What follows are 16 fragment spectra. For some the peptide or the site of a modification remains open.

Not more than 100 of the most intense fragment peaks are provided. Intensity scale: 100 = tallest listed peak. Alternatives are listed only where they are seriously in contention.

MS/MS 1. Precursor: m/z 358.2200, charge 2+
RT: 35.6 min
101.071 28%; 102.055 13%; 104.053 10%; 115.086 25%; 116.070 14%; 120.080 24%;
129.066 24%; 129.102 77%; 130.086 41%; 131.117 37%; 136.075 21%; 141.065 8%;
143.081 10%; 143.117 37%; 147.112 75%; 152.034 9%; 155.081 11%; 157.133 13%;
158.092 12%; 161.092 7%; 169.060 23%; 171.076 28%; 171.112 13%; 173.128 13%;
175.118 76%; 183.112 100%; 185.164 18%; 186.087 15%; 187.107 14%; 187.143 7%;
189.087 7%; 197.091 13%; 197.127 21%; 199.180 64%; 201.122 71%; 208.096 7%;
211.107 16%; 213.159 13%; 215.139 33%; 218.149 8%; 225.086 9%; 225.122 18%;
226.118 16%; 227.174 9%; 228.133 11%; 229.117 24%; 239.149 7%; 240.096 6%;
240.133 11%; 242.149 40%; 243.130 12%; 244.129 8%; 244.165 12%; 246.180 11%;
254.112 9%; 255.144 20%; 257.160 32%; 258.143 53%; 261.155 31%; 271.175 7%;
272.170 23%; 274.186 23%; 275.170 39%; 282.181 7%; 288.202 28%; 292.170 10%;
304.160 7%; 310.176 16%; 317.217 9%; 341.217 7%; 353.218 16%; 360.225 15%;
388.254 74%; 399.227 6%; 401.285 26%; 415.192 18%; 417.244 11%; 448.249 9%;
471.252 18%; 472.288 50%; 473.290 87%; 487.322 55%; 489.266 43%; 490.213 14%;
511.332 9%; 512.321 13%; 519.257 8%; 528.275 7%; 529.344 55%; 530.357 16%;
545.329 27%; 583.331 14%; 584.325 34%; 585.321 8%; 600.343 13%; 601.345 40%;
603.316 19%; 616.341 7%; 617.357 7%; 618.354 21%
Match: AVVEVAK (probable, 90%)
Assigned peaks:
y1 147.112
y2 218.149
y3 317.217
y5 545.329
b2 171.112
b4 399.227
y1-18 129.102
y1-17 130.086
y2-17 201.122
a2 143.117
Imm-E 102.055

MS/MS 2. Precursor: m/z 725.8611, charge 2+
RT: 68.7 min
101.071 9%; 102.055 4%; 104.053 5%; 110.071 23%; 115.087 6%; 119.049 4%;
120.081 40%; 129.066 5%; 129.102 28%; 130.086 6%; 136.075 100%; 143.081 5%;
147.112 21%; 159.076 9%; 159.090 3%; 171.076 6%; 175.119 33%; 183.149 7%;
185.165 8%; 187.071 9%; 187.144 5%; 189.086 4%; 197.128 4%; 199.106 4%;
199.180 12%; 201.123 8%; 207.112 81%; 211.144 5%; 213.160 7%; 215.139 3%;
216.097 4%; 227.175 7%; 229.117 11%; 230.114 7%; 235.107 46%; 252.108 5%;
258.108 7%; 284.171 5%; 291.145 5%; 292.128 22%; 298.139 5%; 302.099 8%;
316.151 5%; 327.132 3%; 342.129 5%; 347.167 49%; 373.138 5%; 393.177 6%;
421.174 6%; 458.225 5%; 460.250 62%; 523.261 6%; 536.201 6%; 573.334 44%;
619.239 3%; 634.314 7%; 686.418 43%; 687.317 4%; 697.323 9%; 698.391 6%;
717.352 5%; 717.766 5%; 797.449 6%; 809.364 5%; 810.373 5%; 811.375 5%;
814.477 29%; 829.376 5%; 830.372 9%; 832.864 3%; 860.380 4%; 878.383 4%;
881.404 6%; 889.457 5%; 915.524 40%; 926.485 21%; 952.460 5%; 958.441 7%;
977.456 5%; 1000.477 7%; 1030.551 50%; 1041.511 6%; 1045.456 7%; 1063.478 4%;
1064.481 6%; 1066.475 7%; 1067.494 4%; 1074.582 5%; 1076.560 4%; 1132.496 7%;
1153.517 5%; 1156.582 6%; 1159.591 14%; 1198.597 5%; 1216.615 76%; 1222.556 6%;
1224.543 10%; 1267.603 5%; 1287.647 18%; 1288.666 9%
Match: YAGEDTQLIIGDR (confident, 99%)
Assigned peaks:
y1 175.119
y3 347.167
y4 460.250
y5 573.334
y6 686.418
y7 814.477
y8 915.524
y9 1030.551
y10 1159.591
y11 1216.615
y12 1287.647
b2 235.107
b3 292.128
b4 421.174
b5 536.201
b8 878.383
y7-17 797.449
y11-18 1198.597
b6-18 619.239
b8-18 860.380
a2 207.112
a4 393.177
parent-17^2 717.352
internal-AG 129.066
internal-GE-28 159.076
internal-GE 187.071
internal-LI-28 199.180
internal-LI 227.175
internal-TQ 230.114
internal-AGE 258.108
internal-GED 302.099
internal-AGED 373.138
internal-DTQL 458.225
Imm-Q 101.071
Imm-E 102.055
Imm-Y 136.075

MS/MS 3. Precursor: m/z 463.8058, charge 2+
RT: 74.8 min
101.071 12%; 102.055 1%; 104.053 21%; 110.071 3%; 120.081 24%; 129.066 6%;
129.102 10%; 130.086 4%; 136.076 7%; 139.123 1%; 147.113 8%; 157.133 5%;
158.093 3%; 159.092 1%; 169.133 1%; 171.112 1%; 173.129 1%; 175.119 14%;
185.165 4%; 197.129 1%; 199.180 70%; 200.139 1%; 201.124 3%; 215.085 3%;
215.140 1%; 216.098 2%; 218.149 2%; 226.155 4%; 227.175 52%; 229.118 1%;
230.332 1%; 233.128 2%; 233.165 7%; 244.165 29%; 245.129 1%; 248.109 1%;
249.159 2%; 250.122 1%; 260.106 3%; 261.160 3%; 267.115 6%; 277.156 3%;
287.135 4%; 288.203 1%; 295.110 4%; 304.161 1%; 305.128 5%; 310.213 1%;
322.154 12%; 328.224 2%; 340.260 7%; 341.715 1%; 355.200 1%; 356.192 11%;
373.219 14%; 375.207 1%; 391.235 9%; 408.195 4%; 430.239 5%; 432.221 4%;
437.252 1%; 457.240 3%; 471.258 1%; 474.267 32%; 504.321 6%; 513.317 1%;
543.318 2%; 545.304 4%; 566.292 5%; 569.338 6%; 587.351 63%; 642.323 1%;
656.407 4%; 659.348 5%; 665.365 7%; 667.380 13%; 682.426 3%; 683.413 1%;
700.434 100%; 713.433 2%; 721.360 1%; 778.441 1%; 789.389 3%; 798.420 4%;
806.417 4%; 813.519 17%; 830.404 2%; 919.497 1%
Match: ILILTPTR (confident, 99%)
Assigned peaks:
y1 175.119
y3 373.219
y4 474.267
y5 587.351
y6 700.434
y7 813.519
b2 227.175
b3 340.260
y1-17 158.093
y3-17 356.192
y4-17 457.240
y5-18 569.338
y6-18 682.426
y6-17 683.413
y6-18^2 341.715
a2 199.180
internal-LT-18 197.129
internal-LT 215.140
internal-ILT-18 310.213
internal-ILT 328.224

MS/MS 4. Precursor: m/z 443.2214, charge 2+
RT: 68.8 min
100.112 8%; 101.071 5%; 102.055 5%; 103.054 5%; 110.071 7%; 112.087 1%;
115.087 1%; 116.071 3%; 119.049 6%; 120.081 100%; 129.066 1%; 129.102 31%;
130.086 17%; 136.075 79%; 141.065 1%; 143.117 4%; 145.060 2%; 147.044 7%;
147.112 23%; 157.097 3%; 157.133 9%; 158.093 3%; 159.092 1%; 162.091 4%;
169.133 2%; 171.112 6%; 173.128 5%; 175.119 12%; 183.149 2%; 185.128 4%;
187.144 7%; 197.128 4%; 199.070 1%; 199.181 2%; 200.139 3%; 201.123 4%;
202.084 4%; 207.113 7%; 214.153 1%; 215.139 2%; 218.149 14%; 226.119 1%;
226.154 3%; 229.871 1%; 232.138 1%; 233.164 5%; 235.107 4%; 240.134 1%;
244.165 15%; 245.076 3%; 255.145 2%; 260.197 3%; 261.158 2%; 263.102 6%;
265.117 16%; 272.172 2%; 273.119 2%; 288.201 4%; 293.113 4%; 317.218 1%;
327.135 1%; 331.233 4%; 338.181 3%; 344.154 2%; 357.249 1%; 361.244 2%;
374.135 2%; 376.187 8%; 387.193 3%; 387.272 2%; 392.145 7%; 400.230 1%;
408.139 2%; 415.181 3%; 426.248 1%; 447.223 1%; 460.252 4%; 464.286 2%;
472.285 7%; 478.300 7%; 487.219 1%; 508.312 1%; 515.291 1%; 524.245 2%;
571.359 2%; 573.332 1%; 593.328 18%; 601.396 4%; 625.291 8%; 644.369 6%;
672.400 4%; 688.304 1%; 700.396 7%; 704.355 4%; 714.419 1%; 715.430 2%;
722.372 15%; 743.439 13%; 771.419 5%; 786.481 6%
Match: YEDFLAK (confident, 99%)
Assigned peaks:
y1 147.112
y2 218.149
y3 331.233
y4 478.300
y5 593.328
y6 722.372
b2 293.113
b3 408.139
y1-18 129.102
y1-17 130.086
y2-18 200.139
y2-17 201.123
y6-18 704.355
a2 265.117
internal-LA-28 157.133
internal-LA 185.128
internal-FL-28 233.164
internal-DF-28 235.107
internal-ED 245.076
internal-FL 261.158
internal-DF 263.102
internal-EDF-18 374.135
internal-DFL 376.187
internal-EDF 392.145
internal-DFLA 447.223
Imm-E 102.055
Imm-F 120.081
Imm-Y 136.075

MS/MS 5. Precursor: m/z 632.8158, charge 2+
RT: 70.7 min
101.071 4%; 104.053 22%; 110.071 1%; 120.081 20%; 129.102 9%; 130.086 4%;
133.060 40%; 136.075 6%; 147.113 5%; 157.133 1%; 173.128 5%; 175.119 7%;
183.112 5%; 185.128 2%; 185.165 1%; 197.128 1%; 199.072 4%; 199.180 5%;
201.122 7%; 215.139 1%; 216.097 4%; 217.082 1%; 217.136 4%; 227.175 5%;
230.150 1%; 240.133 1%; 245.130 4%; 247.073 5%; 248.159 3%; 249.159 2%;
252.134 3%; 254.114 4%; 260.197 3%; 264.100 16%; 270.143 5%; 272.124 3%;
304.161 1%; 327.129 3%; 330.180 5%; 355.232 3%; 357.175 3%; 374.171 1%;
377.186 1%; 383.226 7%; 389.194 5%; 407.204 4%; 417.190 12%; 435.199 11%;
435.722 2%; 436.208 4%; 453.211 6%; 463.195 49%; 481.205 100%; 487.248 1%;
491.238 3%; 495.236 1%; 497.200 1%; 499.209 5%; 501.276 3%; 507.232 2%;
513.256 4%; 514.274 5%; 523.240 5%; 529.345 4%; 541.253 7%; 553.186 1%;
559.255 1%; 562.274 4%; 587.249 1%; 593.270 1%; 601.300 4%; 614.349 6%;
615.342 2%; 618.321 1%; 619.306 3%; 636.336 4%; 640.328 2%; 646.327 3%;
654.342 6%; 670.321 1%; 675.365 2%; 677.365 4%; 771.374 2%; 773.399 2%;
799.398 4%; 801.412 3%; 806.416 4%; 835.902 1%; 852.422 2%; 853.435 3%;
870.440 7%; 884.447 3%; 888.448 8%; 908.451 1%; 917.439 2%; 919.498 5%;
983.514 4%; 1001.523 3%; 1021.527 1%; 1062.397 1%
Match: VTFPSSPTALMN (confident, 99%)
Assigned peaks:
y1 133.060
y2 264.100
y3 377.186
y6 646.327
y9 917.439
b2 201.122
b6 619.306
b9 888.448
b10 1001.523
y2-17 247.073
b2-18 183.112
b3-18 330.180
b5-18 514.274
b6-18 601.300
b8-18 799.398
b9-18 870.440
b10-18 983.514
a2 173.128
internal-PTA-18 252.134
internal-PSS-18 254.114
internal-PTA 270.143
internal-PSS 272.124
internal-SPTA 357.175
internal-PTAL 383.226
Imm-M 104.053
Imm-F 120.081

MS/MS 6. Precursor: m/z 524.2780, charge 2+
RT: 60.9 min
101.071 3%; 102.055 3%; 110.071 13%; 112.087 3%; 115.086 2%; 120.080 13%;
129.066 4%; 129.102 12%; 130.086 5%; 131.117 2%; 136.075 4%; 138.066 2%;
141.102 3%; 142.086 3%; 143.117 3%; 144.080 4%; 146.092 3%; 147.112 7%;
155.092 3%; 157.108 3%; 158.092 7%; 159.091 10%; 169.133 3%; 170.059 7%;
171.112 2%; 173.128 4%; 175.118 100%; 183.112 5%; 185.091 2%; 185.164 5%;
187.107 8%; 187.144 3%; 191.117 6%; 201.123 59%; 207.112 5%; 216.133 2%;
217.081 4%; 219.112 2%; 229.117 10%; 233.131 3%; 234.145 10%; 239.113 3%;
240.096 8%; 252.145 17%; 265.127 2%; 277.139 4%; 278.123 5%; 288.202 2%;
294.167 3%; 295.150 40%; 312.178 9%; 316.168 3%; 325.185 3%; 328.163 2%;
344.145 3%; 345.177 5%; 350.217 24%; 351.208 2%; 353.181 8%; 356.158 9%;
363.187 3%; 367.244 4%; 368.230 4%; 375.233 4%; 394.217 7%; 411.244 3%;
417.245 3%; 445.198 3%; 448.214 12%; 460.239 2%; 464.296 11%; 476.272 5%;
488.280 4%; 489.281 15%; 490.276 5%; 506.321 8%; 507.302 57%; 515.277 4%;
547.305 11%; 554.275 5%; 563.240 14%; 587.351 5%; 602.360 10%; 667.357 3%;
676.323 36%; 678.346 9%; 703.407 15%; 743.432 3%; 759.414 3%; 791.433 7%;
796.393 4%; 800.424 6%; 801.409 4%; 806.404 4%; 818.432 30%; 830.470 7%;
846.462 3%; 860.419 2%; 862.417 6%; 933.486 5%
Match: QQLMAIESK (probable, 90%)
Assigned peaks:
y1 147.112
y2 234.145
y3 363.187
y4 476.272
y5 547.305
y6 678.346
y7 791.433
y1-18 129.102
y1-17 130.086
y2-18 216.133
y3-18 345.177
b2-18 239.113
b2-17 240.096
b3-17 353.181
b5-18 554.275
b6-18 667.357
b7-18 796.393
a1 101.071
parent-18^2 515.277
Imm-E 102.055

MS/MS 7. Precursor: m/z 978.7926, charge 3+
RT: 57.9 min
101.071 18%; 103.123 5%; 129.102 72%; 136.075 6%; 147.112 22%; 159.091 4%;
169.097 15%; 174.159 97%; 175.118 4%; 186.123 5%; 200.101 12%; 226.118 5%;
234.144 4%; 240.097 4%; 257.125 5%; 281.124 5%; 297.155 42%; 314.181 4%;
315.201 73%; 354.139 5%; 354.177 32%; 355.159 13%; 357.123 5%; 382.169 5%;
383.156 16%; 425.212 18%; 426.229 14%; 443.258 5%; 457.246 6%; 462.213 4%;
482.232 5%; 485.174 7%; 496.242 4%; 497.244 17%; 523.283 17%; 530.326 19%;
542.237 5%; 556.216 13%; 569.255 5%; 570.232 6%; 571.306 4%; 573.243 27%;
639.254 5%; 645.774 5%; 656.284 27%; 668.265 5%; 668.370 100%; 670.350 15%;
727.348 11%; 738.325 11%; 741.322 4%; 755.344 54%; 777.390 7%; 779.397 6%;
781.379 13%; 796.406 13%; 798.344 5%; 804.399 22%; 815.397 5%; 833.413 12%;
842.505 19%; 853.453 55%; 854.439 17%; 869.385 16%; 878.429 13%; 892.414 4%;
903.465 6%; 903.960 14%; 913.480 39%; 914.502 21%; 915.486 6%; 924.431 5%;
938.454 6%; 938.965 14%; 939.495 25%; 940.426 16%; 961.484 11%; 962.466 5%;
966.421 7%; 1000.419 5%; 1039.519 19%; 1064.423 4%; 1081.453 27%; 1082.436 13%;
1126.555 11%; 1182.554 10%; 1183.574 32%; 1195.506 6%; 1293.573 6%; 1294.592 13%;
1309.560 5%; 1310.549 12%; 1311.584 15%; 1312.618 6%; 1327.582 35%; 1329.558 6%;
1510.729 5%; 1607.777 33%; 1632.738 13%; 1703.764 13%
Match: AQQGGMPAQGGMNVPAQQGSWGQPQQPAK (confident, 99%)
Assigned peaks:
y1 147.112
y3 315.201
y4 443.258
y5 571.306
y6 668.370
y8 853.453
y9 1039.519
y10 1126.555
y11 1183.574
y14 1510.729
y15 1607.777
y15^2 804.399
b2 200.101
b6 573.243
b8 741.322
b9 869.385
b14 1327.582
y1-18 129.102
y4-17 426.229
y7-17 779.397
y12-17 1294.592
b6-17 556.216
b14-18 1309.560
b14-17 1310.549
internal-AQG 257.125
internal-PAQ 297.155
internal-QPQ 354.177
internal-PAQQ 425.212
internal-QPQQ 482.232
internal-PAQGGM 542.237
Imm-Q 101.071
Imm-W 159.091

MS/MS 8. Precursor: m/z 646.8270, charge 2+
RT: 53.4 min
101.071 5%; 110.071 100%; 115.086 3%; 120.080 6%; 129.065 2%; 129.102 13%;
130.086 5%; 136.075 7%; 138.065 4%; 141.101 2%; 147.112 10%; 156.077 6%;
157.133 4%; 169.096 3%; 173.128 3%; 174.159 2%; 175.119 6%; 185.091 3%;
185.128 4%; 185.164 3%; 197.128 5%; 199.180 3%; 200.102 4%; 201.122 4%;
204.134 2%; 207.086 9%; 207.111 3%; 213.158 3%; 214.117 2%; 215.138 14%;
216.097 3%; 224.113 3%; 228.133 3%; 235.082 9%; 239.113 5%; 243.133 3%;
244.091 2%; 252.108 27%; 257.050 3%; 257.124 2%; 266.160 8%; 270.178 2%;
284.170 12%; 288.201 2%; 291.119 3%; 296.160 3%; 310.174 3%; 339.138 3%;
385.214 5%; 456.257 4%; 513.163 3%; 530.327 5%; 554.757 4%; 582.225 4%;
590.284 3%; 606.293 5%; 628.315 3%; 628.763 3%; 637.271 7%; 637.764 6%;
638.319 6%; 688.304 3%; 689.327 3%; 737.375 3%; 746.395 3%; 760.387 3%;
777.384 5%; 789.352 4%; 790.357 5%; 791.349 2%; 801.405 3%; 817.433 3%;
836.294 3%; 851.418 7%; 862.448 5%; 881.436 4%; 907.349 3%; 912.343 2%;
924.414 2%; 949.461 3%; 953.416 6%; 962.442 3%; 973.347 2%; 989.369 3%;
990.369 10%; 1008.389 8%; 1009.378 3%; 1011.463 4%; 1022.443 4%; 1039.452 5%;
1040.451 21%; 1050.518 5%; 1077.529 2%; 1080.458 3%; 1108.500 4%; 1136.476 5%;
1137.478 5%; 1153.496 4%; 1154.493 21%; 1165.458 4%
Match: EIAQNVDNVYK (probable, 90%)
Assigned peaks:
y1 147.112
y2 310.174
y5 638.319
y6 737.375
y7 851.418
y9 1050.518
b2 243.133
y1-18 129.102
y1-17 130.086
y8-17 962.442
b3-18 296.160
a2 215.138
Imm-Q 101.071
Imm-Y 136.075

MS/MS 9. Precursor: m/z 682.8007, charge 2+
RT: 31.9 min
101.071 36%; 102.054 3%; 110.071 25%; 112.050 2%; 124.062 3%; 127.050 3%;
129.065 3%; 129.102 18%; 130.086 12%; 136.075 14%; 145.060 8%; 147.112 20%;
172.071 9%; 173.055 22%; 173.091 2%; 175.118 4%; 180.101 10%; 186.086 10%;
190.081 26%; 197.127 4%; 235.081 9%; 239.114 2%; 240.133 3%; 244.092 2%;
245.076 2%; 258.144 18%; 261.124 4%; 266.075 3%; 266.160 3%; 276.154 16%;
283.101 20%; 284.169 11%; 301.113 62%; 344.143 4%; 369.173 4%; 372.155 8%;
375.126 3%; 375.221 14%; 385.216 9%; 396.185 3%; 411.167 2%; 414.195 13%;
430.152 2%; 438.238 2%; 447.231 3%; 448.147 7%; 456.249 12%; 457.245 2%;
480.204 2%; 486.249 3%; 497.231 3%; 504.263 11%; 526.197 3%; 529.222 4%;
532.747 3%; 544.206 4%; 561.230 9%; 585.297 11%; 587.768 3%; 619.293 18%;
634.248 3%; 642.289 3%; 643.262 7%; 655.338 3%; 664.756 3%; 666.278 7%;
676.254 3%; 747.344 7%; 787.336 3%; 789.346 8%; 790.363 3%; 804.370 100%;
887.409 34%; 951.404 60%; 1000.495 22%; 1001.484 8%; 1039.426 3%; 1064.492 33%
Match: DGQLM[Oxidation]GQDEVEK (confident, 99%)
Assigned peaks:
y1 147.112
y2 276.154
y3 375.221
y4 504.263
y5 619.293
y6 747.344
y7 804.370
y8 951.404
y9 1064.492
y9^2 532.747
b2 173.055
b3 301.113
b4 414.195
b5 561.230
y1-18 129.102
y1-17 130.086
y2-18 258.144
y4-18 486.249
y7-17 787.336
y8-64 887.409
y9-64 1000.495
y10-18^2 587.768
b3-18 283.101
b4-18 396.185
b5-64 497.231
b5-17 544.206
a2 145.060
internal-GQ 186.086
internal-QD 244.092
internal-DE 245.076
internal-LM[Oxidation] 261.124
internal-DEV 344.143
internal-GQDE 430.152
internal-M[Oxidation]GQD 448.147
Imm-Q 101.071
Imm-E 102.054

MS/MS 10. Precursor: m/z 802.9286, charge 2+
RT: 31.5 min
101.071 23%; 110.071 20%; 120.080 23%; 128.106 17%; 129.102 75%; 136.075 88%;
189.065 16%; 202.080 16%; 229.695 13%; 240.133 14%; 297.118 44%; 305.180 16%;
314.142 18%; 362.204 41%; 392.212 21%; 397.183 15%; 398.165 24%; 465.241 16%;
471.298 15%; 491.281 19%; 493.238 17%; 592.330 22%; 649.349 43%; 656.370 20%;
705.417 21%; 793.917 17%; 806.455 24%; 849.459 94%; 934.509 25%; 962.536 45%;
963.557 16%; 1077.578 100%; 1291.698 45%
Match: QGQTIDITVSSIGSAK (probable, 90%)
Assigned peaks:
y3 305.180
y4 362.204
y7 649.349
y9 849.459
y10 962.536
y11 1077.578
y13 1291.698
b3 314.142
y1-18 129.102
b3-17 297.118
b4-18 397.183
b4-17 398.165
a1 101.071
parent-18^2 793.917

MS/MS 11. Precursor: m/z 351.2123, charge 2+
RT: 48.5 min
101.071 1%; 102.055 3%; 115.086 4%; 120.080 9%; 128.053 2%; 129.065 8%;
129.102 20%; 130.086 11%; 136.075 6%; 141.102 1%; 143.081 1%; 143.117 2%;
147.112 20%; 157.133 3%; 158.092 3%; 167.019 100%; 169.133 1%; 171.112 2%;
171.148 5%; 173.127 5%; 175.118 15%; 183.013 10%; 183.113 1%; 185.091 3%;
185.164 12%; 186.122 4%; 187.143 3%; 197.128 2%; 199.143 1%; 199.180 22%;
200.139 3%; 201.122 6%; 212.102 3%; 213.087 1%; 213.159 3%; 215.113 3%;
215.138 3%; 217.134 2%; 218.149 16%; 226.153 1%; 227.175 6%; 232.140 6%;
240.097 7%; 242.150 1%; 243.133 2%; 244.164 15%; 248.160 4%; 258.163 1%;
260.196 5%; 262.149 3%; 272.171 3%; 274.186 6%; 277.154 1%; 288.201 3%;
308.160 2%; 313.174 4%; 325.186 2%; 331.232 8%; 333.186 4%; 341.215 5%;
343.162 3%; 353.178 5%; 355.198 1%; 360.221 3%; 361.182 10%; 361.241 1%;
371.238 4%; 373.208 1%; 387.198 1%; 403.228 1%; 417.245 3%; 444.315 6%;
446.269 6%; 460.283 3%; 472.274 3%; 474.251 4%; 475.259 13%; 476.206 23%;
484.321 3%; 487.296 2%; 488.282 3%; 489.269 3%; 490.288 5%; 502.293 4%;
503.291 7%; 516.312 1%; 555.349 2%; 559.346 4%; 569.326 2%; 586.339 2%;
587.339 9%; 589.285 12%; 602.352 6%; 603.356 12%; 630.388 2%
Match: AADILAK (likely, 75%) or AAVELAK (unlikely, 15%)
More than one sequence is compatible with the scan.
Assigned peaks (first sequence):
y1 147.112
y2 218.149
y3 331.232
y4 444.315
y5 559.346
b2 143.081
y1-18 129.102
y1-17 130.086
y2-18 200.139
y2-17 201.122
b3-18 240.097
b4-18 353.178
a2 115.086

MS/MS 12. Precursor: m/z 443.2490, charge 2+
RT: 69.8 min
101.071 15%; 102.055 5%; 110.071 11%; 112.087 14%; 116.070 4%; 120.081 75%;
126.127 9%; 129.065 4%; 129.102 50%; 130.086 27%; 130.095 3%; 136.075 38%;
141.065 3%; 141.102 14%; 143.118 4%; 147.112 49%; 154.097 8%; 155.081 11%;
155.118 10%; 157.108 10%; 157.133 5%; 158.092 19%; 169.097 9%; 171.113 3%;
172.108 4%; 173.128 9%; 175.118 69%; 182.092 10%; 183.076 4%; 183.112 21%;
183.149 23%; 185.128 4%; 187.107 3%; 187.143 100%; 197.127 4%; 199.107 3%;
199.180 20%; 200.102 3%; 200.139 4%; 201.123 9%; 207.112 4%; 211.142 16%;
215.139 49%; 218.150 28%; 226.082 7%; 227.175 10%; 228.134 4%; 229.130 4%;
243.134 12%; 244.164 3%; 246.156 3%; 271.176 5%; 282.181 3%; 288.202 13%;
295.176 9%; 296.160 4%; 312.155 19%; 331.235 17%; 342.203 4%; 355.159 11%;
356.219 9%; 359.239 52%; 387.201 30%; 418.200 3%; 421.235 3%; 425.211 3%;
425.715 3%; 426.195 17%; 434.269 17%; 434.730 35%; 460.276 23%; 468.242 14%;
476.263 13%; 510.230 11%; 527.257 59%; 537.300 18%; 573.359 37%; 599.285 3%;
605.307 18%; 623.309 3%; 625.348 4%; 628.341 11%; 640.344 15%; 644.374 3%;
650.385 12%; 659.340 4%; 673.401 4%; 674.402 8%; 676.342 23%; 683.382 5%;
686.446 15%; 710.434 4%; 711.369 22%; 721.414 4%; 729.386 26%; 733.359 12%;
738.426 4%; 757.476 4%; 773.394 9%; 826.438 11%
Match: RTGPDLAR (confident, 98%)
Assigned peaks:
y1 175.118
y2 246.156
y3 359.239
y6 628.341
y7 729.386
b5 527.257
b6 640.344
b7 711.369
y1-18 157.108
y1-17 158.092
y2-17 229.130
b5-17 510.230
b6-17 623.309
a7 683.382
parent-17^2 434.730
Imm-R-17 112.087

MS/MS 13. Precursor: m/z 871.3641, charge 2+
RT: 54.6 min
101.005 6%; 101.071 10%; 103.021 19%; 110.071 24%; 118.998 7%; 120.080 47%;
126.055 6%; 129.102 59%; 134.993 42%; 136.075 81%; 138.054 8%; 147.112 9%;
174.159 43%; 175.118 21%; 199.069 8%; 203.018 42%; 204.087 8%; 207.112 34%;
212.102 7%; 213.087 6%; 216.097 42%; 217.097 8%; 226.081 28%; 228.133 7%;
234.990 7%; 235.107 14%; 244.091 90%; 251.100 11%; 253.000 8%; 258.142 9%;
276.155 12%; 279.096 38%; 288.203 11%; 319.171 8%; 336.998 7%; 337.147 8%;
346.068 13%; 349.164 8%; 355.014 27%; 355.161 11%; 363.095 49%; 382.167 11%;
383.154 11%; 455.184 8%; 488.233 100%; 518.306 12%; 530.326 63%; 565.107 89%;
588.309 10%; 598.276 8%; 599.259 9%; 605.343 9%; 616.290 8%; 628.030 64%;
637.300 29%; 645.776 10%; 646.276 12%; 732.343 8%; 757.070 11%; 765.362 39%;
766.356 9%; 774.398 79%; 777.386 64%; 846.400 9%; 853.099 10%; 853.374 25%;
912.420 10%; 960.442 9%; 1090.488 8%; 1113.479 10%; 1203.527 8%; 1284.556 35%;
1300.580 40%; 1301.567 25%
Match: YDYPNENMVQPDEK (probable, 90%)
Assigned peaks:
y1 147.112
y2 276.155
y4 488.233
y5 616.290
y7 846.400
y8 960.442
y10 1203.527
y11 1300.580
b2 279.096
y1-18 129.102
y2-18 258.142
y5-18 598.276
a2 251.100
internal-PNEN 455.184
Imm-Q 101.071
Imm-Y 136.075

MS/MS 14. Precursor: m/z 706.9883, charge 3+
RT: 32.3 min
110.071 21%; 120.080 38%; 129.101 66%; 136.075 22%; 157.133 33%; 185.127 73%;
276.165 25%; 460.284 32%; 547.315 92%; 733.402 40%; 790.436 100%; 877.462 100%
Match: IAAEMVDSM[Oxidation]MM[Oxidation]SGSVSAITR (unlikely, 20%) or IAAEM[Oxidation]VDSMMM[Oxidation]SGSVSAITR (unlikely, 15%) or IAAEMVDSMM[Oxidation]M[Oxidation]SGSVSAITR (unlikely, 15%) or IAAEMVDSM[Oxidation]M[Oxidation]MSGSVSAITR (unlikely, 15%) or anything else (unlikely, 35%)
The peaks do not settle the modification site.
Assigned peaks (first sequence):
y2 276.165
y4 460.284
y5 547.315
y8 790.436
y9 877.462
b2 185.127
a2 157.133

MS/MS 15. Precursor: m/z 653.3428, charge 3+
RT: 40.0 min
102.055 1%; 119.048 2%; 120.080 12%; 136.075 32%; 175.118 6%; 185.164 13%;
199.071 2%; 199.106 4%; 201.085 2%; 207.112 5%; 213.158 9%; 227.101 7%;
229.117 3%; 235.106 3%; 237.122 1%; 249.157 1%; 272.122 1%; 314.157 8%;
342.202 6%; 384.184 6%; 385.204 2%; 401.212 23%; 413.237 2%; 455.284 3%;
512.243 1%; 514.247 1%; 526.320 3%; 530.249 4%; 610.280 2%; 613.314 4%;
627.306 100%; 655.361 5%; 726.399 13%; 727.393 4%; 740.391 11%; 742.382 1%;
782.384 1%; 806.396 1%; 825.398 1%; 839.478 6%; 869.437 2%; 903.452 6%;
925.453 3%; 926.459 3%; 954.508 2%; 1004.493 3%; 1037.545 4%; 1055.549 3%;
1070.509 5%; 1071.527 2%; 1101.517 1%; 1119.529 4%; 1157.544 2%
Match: IVELAEALDTYIPEPER (confident, 99%)
Assigned peaks:
y1 175.118
y3 401.212
y4 530.249
y5 627.306
y5^2 314.157
y6 740.391
y7 903.452
y8 1004.493
y9 1119.529
b2 213.158
b3 342.202
b4 455.284
b5 526.320
b6 655.361
b7 726.399
b8 839.478
b9 954.508
b10 1055.549
y3-17 384.184
y4-18 512.243
y5-17 610.280
y9-18 1101.517
b10-18 1037.545
a2 185.164
internal-PE-28 199.106
internal-AE 201.085
internal-PE 227.101
internal-VE 229.117
internal-AEA 272.122
internal-LAEA 385.204
internal-VELA 413.237
Imm-E 102.055
Imm-Y 136.075

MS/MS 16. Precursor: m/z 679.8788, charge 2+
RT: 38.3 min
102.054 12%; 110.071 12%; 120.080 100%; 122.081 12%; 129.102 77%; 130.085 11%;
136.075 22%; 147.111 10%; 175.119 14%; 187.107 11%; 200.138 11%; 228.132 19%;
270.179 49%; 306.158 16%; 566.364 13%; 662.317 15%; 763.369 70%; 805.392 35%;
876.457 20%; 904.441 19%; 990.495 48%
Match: GVLVNITAGLDMR (confident, 99%)
Assigned peaks:
y1 175.119
y2 306.158
y6 662.317
y7 763.369
y8 876.457
y9 990.495
b3 270.179
a2 129.102
internal-NI-28 200.138
internal-NI 228.132

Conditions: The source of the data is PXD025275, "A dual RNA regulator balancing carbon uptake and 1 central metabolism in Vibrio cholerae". This sample is of Vibrio cholerae O1 biovar El Tor str. N16961 origin. Sample details: material: cell lysate immunoprecipitate; genotype: wild type with empty vector control; treatment: anti-FLAG pull-down; medium: LB; time: mid-log phase. Digestion: trypsin. MS/MS on Q Exactive Plus, fragmentation by HCD.